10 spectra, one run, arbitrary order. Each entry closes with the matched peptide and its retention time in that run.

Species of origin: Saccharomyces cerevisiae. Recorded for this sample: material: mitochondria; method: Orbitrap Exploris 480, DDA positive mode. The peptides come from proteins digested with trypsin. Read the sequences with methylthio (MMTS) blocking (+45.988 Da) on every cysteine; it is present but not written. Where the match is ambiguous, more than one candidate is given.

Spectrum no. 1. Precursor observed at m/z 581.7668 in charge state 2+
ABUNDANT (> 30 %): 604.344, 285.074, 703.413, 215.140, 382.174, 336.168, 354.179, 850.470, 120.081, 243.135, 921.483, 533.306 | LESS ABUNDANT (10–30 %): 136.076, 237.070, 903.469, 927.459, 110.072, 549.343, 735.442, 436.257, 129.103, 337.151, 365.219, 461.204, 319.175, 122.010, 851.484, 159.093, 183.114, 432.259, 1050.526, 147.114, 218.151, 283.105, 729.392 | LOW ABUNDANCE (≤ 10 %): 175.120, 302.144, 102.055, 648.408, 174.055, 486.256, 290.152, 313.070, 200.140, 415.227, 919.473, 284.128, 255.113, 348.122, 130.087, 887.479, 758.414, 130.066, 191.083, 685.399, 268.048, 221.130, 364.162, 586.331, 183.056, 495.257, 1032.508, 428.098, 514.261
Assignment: CYDSVIAFAK
Certainty: 99%
Assigned peaks: immonium F (120.081), a1 (122.010), y1-H2O (129.103), y1-NH3 (130.087), immonium Y (136.076), y1 (147.114), y2-H2O (200.140), y2 (218.151), a2 (285.074), int. AFA (290.152), b2 (313.070), y3 (365.219), b3 (428.098), y4 (436.257), y5 (549.343), y6 (648.408), y7 (735.442), y8 (850.470)
RT (min): 53.5

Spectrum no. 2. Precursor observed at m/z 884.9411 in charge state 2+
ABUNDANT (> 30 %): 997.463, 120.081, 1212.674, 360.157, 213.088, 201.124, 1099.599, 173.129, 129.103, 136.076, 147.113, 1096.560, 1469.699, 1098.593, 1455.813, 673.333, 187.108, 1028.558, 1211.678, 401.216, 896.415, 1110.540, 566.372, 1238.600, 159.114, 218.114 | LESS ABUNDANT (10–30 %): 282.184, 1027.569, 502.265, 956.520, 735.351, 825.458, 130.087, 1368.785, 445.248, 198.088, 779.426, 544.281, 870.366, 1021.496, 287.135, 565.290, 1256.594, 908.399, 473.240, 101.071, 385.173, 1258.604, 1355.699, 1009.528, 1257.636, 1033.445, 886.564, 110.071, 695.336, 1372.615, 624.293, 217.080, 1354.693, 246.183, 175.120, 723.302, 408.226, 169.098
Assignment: VSLPDFITSNASENFK
Certainty: 99%
Assigned peaks: immonium F (120.081), y1-H2O (129.103), y1-NH3 (130.087), y1 (147.113), a2 (159.114), b2-H2O (169.098), b2 (187.108), b3-H2O (282.184), int. PDF (360.157), y3 (408.226), int. LPDF (473.240), y6 (695.336), y13++ (735.351), y8 (896.415), y9 (997.463), y10 (1110.540), y13 (1469.699)
Probably co-isolated: TVISGVLAANLNLTPER (2+), giving y1 (175.120), b2 (201.124), y3 (401.216), y4 (502.265), y8 (956.520), y10 (1098.593), y11 (1211.678)
RT (min): 68.5

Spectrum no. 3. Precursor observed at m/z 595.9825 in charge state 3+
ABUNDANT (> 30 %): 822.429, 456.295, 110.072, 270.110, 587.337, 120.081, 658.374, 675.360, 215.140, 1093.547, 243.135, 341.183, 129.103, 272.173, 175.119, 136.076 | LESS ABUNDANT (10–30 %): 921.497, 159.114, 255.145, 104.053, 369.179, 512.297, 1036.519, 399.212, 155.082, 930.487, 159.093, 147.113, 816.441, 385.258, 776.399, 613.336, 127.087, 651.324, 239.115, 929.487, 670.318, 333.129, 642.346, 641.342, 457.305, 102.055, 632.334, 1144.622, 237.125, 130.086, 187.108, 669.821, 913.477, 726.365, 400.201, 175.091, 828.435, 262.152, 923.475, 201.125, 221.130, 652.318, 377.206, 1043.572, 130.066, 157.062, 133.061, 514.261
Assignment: LEYVHTLNGTAMAIPR
Certainty: 99%
Assigned peaks: immonium E (102.055), immonium M (104.053), immonium H (110.072), immonium Y (136.076), y1 (175.119), a2 (215.140), b2 (243.135), y2-NH3 (255.145), y2 (272.173), y3 (385.258), int. YVH (400.201), y4 (456.295), b9++ (514.261), y5 (587.337), y12-H2O++ (632.334), y12++ (641.342), y6 (658.374), y8 (816.441), y9 (930.487), y10 (1043.572), y11 (1144.622)
RT (min): 45.6

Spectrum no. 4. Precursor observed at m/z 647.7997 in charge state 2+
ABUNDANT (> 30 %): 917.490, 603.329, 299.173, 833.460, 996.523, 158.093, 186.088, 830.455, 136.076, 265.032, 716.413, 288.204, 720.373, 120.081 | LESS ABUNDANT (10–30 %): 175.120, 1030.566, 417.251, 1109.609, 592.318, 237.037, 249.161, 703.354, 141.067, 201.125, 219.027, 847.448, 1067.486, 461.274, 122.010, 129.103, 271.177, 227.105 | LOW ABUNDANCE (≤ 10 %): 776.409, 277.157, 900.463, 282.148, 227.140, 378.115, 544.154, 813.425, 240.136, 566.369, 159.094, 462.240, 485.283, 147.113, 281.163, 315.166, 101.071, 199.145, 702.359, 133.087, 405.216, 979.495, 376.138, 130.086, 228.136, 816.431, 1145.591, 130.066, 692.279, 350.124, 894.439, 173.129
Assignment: CDLSNLWEIR
Certainty: 99%
Assigned peaks: a1 (122.010), y1-NH3 (158.093), immonium W (159.094), int. LS-CO (173.129), y1 (175.120), int. LS (201.125), int. NL (228.136), a2 (237.037), b2 (265.032), y2-NH3 (271.177), y2 (288.204), int. LSN (315.166), a3 (350.124), b3 (378.115), y3 (417.251), y4 (603.329), b6 (692.279), y5 (716.413), y6-NH3 (813.425), y6 (830.455), y7-NH3 (900.463), y7 (917.490), y8 (1030.566), y9 (1145.591)
RT (min): 80.8

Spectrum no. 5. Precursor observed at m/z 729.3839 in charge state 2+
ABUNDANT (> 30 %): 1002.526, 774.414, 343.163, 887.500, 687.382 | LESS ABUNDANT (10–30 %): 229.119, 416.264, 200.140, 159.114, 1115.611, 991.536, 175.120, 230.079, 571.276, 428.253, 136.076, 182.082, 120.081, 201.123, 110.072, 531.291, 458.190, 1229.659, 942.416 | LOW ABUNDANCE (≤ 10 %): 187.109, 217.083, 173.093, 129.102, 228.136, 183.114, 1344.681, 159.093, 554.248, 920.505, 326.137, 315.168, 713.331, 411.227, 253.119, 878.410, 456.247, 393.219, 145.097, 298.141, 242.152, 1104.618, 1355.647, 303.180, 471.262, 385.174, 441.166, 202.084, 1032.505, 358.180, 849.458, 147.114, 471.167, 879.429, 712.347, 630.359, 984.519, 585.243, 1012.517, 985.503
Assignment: IDNIDISGVDLQR
Certainty: 99%
Assigned peaks: y1 (175.120), int. NI-CO (200.140), a2 (201.123), int. DN-CO (202.084), int. NI (228.136), b2 (229.119), int. DN (230.079), int. LQ (242.152), y2 (303.180), a3 (315.168), b3-NH3 (326.137), b3 (343.163), y3 (416.264), a4 (428.253), b4 (456.247), int. DNID (458.190), y4 (531.291), b5-NH3 (554.248), b5 (571.276), y5 (630.359), y6 (687.382), y7 (774.414), y8 (887.500), y9-H2O (984.519), y9-NH3 (985.503), y9 (1002.526), y10 (1115.611), y11 (1229.659), y12 (1344.681)
RT (min): 49.8

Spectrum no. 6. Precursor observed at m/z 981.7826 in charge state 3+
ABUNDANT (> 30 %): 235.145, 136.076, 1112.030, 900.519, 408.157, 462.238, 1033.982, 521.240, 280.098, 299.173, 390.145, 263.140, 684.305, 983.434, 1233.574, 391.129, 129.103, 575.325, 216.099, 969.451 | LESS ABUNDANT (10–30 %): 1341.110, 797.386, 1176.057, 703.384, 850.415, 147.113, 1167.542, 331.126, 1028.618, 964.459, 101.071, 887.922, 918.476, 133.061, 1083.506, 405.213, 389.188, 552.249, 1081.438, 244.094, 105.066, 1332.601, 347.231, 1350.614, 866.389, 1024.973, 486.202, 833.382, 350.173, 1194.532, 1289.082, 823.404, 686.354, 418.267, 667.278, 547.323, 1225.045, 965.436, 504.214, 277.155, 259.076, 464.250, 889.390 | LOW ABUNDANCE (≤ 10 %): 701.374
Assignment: VYSQDQGVEYEEDEEDKPNLSAASIK
Certainty: 99%
Assigned peaks: immonium Q (101.071), y1-H2O (129.103), immonium Y (136.076), y1 (147.113), int. SQ (216.099), a2 (235.145), int. QD (244.094), b2 (263.140), int. SQD (331.126), y3 (347.231), b3 (350.173), y4 (418.267), y13++ (701.374), y15++ (823.404), y16++ (887.922), y9 (900.519), y17++ (969.451), y18-H2O++ (1024.973), y10 (1028.618), y18++ (1033.982), y19++ (1083.506), y20++ (1112.030), y21-NH3++ (1167.542), y21++ (1176.057), y22-NH3++ (1225.045), y22++ (1233.574), y23-NH3++ (1289.082), y24-NH3++ (1332.601), y24++ (1341.110)
RT (min): 36.7

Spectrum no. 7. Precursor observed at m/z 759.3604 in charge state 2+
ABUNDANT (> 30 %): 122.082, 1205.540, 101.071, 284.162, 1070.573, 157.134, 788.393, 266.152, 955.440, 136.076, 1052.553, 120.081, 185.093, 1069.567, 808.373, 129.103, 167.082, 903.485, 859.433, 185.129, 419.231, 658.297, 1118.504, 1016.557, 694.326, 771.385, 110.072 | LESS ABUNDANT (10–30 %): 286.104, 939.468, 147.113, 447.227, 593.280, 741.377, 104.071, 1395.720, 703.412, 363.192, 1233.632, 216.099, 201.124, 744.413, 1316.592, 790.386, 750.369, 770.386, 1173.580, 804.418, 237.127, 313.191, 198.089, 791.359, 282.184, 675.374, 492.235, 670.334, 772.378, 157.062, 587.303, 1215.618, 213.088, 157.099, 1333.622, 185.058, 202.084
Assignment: ALQSYFNTTETDK
Certainty: 99%
Assigned peaks: immonium Q (101.071), immonium F (120.081), y1-H2O (129.103), immonium Y (136.076), y1 (147.113), a2 (157.134), b2 (185.129), b3 (313.191), y3 (363.192), y4 (492.235), y5 (593.280), y11-H2O++ (658.297), y6 (694.326), prec-H2O++ (750.369), y7 (808.373), y8 (955.440), y9 (1118.504), y10 (1205.540)
RT (min): 38.6

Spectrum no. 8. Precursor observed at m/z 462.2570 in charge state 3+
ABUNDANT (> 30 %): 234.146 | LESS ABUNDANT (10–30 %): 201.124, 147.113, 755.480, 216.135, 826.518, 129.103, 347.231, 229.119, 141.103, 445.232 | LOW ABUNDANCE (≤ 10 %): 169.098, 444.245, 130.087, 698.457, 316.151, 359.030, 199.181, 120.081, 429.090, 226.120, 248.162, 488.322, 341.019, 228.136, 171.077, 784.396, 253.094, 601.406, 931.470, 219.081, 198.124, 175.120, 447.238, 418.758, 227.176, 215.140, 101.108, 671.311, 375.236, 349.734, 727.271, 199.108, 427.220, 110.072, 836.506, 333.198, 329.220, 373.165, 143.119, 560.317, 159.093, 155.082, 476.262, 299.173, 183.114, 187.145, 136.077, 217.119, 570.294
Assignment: LILNFLQDHGSK
Certainty: 99%
Assigned peaks: immonium K (101.108), immonium H (110.072), immonium F (120.081), y1-H2O (129.103), y1-NH3 (130.087), y1 (147.113), a2 (199.181), y2-H2O (216.135), y2-NH3 (217.119), b2 (227.176), int. LN (228.136), y2 (234.146), int. DH (253.094), y6 (671.311), y7 (784.396), y8 (931.470)
RT (min): 55.0

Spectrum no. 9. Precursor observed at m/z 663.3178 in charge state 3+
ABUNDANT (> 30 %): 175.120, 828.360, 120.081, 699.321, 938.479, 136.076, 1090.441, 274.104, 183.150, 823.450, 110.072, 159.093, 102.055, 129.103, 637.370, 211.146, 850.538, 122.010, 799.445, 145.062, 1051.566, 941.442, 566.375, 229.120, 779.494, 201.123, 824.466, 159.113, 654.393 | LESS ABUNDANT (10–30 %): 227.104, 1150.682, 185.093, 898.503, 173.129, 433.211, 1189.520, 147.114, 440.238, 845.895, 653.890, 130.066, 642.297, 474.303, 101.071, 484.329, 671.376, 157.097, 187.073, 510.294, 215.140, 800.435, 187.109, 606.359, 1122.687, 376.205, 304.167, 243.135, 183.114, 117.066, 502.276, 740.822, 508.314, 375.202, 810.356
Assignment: LPSPLYQVCLEGSDQHR
Certainty: 99%
Assigned peaks: immonium Q (101.071), immonium E (102.055), immonium H (110.072), immonium Y (136.076), y1 (175.120), a2 (183.150), b2 (211.146), int. EGS (274.104), y3 (440.238), b5 (508.314), y5 (642.297), b6 (671.376), y6 (699.321), y12++ (740.822), b7 (799.445), y7-H2O (810.356), y7 (828.360), y14++ (845.895), b8 (898.503), y8 (941.442), y9 (1090.441), y10 (1189.520)
RT (min): 66.4

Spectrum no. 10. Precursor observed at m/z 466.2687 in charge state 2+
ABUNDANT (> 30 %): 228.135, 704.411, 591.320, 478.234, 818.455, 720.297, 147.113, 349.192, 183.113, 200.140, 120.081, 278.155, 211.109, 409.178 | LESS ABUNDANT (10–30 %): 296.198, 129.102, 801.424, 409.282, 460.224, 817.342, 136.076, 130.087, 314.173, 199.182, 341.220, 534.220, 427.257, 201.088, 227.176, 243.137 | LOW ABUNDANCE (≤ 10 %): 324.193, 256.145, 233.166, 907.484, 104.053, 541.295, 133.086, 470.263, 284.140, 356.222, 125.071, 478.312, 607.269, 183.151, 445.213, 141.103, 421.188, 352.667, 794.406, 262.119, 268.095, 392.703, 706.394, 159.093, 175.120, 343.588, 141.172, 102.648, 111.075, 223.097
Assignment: LNLLEAMK
Certainty: 99%
Assigned peaks: immonium M (104.053), y1-H2O (129.102), y1-NH3 (130.087), y1 (147.113), int. LL-CO (199.182), a2 (200.140), int. EA (201.088), b2-NH3 (211.109), int. LL (227.176), b2 (228.135), int. LE (243.137), y2 (278.155), int. LEA (314.173), b3-NH3 (324.193), b3 (341.220), y3 (349.192), int. LLE (356.222), int. LLEA (427.257), int. LEAM (445.213), y4-H2O (460.224), int. NLLE (470.263), y4 (478.234), y5 (591.320), y6 (704.411), y7-NH3 (801.424), y7 (818.455)
RT (min): 55.7